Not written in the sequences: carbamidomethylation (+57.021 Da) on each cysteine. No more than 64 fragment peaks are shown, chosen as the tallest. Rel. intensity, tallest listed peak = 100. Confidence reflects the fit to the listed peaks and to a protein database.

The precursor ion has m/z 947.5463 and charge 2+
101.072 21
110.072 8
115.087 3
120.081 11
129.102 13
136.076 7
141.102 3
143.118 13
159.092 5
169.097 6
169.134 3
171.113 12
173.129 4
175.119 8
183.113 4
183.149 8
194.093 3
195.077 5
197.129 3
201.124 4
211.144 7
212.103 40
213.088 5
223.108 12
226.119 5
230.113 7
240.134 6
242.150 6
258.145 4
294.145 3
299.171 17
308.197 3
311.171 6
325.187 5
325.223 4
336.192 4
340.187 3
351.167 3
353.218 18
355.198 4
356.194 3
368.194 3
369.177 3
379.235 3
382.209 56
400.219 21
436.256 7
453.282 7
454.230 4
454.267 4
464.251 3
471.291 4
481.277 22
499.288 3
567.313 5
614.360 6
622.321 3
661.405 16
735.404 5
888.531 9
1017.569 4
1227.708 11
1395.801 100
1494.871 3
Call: GLQTVPAPLENIPLYIR (prob. 99%)
Modified residues: none; Molecular formula: C88H144N22O24; Theoretical neutral mass: 1893.0724 Da; Precursor error: +3.0 ppm; Matched intensity: 74%; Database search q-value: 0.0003; Neutral mass: 1893.078 Da
Fragment ions: 101.07: imm(Q), 136.08: imm(Y), 141.10: int. PA-CO, 143.12: a2, 169.10: int. PA, 169.13: int. VP-CO, 171.11: b2, 173.13: int. TV-CO, 175.12: y1, 183.11: int. TV-H2O, 183.15: int. PL-CO, 197.13: int. VP, 201.12: int. TV, 211.14: int. PL, 212.10: int. QT-H2O, 230.11: int. QT, 242.15: int. LQ, 299.17: b3, 325.19: int. NIP, 340.19: int. PLE, 379.24: int. PAPL, 382.21: b4-H2O, 400.22: b4, 454.23: int. PLEN, 471.29: a5, 481.28: b5-H2O, 499.29: b5, 567.31: int. PLENI, 614.36: y10^2+, 622.32: int. PAPLEN, 661.41: y5, 888.53: y7, 1017.57: y8, 1227.71: y10, 1395.80: y12, 1494.87: y13

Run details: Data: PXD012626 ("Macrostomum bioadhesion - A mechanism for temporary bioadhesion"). Species sampled: Macrostomum lignano. The sample: strain: DV1. Enzyme used for proteolysis: trypsin. Recorded with HCD fragmentation (instrument: Q Exactive).